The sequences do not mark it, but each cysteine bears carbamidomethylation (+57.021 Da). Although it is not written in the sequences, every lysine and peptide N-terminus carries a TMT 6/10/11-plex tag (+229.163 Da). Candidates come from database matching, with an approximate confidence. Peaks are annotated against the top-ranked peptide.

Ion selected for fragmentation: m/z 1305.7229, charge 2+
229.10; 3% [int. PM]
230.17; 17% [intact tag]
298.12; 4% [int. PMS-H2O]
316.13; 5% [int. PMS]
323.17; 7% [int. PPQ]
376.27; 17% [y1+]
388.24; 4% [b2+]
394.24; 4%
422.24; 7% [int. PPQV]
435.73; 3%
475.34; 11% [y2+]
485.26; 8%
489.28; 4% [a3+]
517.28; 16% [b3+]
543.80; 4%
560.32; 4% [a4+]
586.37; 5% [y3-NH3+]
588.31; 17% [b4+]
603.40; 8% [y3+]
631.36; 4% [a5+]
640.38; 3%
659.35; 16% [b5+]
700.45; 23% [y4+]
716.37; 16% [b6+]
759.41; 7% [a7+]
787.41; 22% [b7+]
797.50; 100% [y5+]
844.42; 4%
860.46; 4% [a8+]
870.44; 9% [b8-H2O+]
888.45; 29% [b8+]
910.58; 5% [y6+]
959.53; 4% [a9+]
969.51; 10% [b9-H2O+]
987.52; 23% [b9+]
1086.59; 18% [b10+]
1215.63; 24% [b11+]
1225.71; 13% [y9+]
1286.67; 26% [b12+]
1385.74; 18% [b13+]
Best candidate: GTEAAGATVVEAVPMSLPPQVK
Estimated confidence: almost certain, 99%
PTMs: only the fixed ones
Chemical formula: C110[13C]8H198N26[15N]2O35S
Monoisotopic mass: 2609.4504 Da
Mass error: -7.3 ppm
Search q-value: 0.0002
Observed mass: 2609.431 Da
Order not shown by the fragments: G1-T2, P14-S16

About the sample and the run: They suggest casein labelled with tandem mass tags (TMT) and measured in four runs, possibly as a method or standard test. Enzyme used for proteolysis: trypsin. These are HCD spectra.